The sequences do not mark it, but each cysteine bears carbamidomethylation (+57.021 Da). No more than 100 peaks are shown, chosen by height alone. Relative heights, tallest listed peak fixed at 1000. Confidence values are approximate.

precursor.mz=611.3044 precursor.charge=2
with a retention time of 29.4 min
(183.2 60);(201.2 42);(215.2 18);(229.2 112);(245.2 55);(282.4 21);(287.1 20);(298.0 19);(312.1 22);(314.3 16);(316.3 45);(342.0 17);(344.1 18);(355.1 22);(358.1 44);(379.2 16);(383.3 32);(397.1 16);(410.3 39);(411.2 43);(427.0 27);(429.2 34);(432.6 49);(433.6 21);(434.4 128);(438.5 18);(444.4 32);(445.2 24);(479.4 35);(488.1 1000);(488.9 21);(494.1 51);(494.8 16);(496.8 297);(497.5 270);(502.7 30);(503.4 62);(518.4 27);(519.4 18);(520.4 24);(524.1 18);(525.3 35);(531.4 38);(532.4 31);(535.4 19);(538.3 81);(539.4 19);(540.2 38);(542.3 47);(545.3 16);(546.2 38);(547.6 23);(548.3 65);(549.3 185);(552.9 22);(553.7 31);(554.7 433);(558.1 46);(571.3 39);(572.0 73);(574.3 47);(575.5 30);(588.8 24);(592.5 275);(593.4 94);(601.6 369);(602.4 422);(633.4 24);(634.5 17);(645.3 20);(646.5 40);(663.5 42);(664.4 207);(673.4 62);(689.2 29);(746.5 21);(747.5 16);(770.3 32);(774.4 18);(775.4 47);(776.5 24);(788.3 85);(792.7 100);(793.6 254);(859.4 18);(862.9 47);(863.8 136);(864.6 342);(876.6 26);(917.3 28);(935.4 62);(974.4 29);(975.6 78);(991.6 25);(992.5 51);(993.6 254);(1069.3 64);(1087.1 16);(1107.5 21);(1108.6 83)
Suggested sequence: LDEAEDDFK[Label:13C(6)]K[Label:13C(6)] (prob. 99%)
Elemental formula: C40[13C]12H80N12O21
Theoretical neutral mass: 1220.5964 Da
Precursor mass error: -1.7 ppm
Matched intensity: 42%
Protein match: DnaJ homolog subfamily C member 3 (Dnajc3, Q91YW3)
Species: Mus musculus
Observed mass: 1220.594 Da
Residues whose order the peaks leave open: none
Annotation: 554.7 = y9²⁺; 602.4 = parent-H2O²⁺; 864.6 = y7; 497.5 = y8²⁺; 793.6 = y6; 993.6 = y8; 664.4 = y5; 549.3 = y4; 434.4 = y3; 229.2 = b2; 788.3 = b7; 1108.6 = y9; 975.6 = y8-H2O; 673.4 = b6; 935.4 = b8; 775.4 = y6-H2O; 411.2 = b4-H2O; 201.2 = a2; 646.5 = y5-H2O; 531.4 = y4-H2O; 770.3 = b7-H2O; 645.3 = a6

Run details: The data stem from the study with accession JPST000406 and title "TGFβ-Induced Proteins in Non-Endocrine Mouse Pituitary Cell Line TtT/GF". The sample comes from Mus musculus. Experimental condition: strain: TtT/GF; material: cultured cells; silac mix: vehicle (light) and TGFβ (heavy); fraction: fraction 2. Cleaved with trypsin. The mass spectrometer used for acquisition was LTQ Orbitrap. Fragments were measured at unit resolution, so match them within 0.5 m/z.